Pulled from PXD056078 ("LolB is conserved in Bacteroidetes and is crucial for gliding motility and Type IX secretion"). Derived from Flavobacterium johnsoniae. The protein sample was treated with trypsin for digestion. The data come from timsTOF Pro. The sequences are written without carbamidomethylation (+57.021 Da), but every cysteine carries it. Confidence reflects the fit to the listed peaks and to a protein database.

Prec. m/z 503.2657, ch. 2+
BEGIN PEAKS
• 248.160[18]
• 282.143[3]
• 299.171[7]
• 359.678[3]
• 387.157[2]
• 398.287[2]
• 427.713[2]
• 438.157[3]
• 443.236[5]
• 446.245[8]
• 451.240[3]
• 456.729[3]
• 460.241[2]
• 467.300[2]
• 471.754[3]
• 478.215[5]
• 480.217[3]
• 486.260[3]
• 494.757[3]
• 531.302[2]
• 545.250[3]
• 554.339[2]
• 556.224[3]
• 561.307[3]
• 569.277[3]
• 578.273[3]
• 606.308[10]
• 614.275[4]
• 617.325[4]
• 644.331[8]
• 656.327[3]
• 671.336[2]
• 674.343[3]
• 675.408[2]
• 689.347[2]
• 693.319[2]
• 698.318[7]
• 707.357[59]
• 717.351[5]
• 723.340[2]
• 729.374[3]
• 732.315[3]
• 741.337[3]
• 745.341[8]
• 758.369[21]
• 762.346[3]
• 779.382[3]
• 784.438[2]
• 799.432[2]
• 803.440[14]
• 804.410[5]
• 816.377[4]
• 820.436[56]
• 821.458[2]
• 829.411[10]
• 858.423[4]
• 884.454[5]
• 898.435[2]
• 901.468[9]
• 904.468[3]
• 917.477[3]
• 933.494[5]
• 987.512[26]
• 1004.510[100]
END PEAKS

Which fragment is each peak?
248.160 = y2 +TK, 478.215 = y4 +DD, 606.308 = y5 +K, 707.357 = y6 +T, 820.436 = y7 +L, 446.245 = y8(2+) +A, 299.171 = b3 +NAL, 758.369 = b7, 689.347 = y6-H2O, 282.143 = b3-NH3, 741.337 = b7-NH3, 494.757 = parent-NH3(2+)

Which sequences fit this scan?
NALTKDDTK
ID confidence: very high

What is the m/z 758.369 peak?
The peak at m/z 758.369 is the ion b7, which here means the first 7 residues (NALTKDD), charge 1+.

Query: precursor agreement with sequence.
A theoretical m/z of 503.2642 puts the error at +3.0 ppm.

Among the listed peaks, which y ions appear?
y2, y4, y5, y6, y7 and y8.